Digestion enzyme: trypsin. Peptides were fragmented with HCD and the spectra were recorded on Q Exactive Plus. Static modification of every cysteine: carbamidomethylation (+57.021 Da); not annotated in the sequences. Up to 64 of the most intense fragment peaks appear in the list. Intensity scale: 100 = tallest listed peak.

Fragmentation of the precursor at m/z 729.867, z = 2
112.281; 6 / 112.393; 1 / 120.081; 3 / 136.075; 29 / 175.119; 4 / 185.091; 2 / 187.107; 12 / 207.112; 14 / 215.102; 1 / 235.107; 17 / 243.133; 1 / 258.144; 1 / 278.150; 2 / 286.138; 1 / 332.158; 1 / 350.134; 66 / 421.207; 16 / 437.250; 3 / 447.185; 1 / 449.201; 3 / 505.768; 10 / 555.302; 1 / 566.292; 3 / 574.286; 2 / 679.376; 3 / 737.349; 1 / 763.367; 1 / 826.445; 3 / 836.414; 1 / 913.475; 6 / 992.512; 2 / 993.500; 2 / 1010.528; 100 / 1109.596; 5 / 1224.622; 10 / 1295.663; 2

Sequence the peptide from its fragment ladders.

Precursor: m/z 729.867; charge: 2+; neutral mass: 1457.719 Da.

The y series goes from the C-terminus, and its starting value is water plus a proton (19.018):
y1 175.119: +156.101 = R
y3 437.250: +262.131 = a gap that could be V + Y
y4 566.292: +129.042 = E
y5 679.376: +113.084 = L/I
y6 826.445: +147.069 = F
y7 913.475: +87.030 = S
y8 1010.528: +97.053 = P
y9 1109.596: +99.068 = V
y10 1224.622: +115.026 = D
y11 1295.663: +71.041 = A
From the end of the y ladder to the whole peptide (MH+): 163.06 = Y

b ladder, starting at 1.007 for a proton, read from the N-terminus:
b2 235.107: +234.100 = a gap that could be A + Y, or F + S, or H + P
b3 350.134: +115.027 = D
b4 449.201: +99.067 = V

What the steps support is YADVPSFLE<gap 262.131>R; they leave the rest open. Each L may be isoleucine.

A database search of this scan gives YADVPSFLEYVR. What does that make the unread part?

- YV: calculated 262.132, observed 262.131
Peptide mass: 1457.719 Da (calculated).

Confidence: 0.99
Annotation: 1010.528 y8, 350.134 b3, 136.075 imm(Y), 235.107 b2, 421.207 a4, 207.112 a2, 187.107 internal-DV-CO, 1224.622 y10, 505.768 y8++, 913.475 y7, 1109.596 y9, 175.119 y1, 679.376 y5, 826.445 y6, 449.201 b4, 120.081 imm(F), 566.292 y4, 437.250 y3, 1295.663 y11, 992.512 y8-H2O, 185.091 internal-PS, 574.286 internal-PSFLE, 993.500 y8-NH3, 332.158 internal-PSF, 737.349 internal-PSFLEY, 555.302 y9++, 286.138 internal-ADV, 243.133 internal-LE, 215.102 internal-DV